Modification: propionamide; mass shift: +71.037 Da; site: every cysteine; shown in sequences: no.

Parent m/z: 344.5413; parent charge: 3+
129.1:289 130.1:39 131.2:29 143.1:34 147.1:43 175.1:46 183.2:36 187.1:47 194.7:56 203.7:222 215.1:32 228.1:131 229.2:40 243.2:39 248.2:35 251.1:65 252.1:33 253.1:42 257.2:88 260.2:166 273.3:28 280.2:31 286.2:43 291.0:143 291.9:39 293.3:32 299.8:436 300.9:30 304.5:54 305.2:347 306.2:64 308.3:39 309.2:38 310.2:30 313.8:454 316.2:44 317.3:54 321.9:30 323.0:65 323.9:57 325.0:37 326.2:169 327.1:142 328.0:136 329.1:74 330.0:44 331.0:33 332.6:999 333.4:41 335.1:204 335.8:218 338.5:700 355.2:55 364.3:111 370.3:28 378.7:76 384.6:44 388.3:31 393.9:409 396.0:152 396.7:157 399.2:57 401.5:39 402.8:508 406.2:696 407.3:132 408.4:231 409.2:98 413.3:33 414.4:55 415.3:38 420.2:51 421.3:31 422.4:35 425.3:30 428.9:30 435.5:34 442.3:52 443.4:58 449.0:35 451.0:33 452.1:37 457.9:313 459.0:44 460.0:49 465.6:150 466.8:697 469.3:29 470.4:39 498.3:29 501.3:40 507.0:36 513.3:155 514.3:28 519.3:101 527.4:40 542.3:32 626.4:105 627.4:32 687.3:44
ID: VKVGELTTGK
Match confidence: 99%
Precursor mass error: -0.2 ppm | Bond coverage: 6 of 9 | Protein match: 30S ribosomal protein S1 (rpsA, Q18AI4) | Protein positions: 24-33
Interpreted peaks: 338.5 prec-H2O+++; 466.8 y9++; 406.2 y4+; 402.8 y8++; 313.8 b6++; 305.2 y3+; 129.1 y1-H2O+; 203.7 y4++; 260.2 y5++; 513.3 b5+; 407.3 y4+ isotope; 228.1 b2+; 364.3 b7++; 626.4 b6+; 519.3 y5+; 257.2 b5++; 147.1 y1+; 627.4 b6+ isotope; 514.3 b5+ isotope

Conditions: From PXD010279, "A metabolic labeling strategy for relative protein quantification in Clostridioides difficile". Sample species: Clostridioides difficile 630. Recorded for this sample: strain: 630Δerm; material: cells; extract: cytosolic protein fraction; medium: brain heart infusion (BHI) complex medium; time: late exponential phase; internal standard: 15N-labelled cells grown on 15N-CDCM. Proteolysis: trypsin. Spectra from LTQ Orbitrap Velos, fragmentation method CID. Fragment m/z values are accurate only to about 0.5.